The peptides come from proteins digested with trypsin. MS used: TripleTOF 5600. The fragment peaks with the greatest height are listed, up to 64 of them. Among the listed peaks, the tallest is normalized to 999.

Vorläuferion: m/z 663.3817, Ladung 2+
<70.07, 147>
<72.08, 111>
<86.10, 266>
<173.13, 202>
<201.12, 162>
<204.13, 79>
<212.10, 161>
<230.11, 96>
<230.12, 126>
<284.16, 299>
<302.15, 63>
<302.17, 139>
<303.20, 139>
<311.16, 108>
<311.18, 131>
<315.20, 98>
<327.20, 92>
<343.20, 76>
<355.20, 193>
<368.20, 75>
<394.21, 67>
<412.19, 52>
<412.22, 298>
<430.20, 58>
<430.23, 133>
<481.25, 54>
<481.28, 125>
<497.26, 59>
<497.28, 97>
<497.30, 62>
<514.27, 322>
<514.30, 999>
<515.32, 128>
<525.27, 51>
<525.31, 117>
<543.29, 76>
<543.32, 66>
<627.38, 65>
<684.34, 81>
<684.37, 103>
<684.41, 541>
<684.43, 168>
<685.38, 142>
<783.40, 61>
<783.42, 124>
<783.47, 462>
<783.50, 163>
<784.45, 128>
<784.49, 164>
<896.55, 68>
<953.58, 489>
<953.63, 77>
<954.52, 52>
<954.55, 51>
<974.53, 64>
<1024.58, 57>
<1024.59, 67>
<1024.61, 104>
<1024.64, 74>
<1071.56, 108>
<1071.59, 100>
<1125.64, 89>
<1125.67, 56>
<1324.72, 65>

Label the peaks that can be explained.
* 70.07 = immonium P
* 72.08 = immonium V
* 86.10 = immonium L/I
* 173.13 = a2
* 201.12 = b2
* 204.13 = y2
* 212.10 = int(PN)
* 284.16 = b3-H2O
* 302.17 = b3
* 303.20 = y3
* 327.20 = int(GIVG)
* 343.20 = int(LTAG)
* 355.20 = b4-H2O
* 368.20 = int(PNVG)
* 412.22 = b5-H2O
* 430.23 = b5
* 497.26 = y5-NH3
* 514.30 = y5
* 515.32 = a6
* 525.31 = b6-H2O
* 543.32 = b6
* 627.38 = y6
* 684.41 = y7
* 783.47 = y8
* 896.55 = y9
* 953.58 = y10
* 1024.61 = y11
* 1125.67 = y12

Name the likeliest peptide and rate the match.
#1 SLTAGIVGLPNVGK [near certain, 99%]

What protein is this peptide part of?
Ribosome-binding ATPase YchF (ychF, Q5FI48, Lactobacillus acidophilus), residues 2 to 15; the same sequence is also encoded elsewhere (other genes: 1).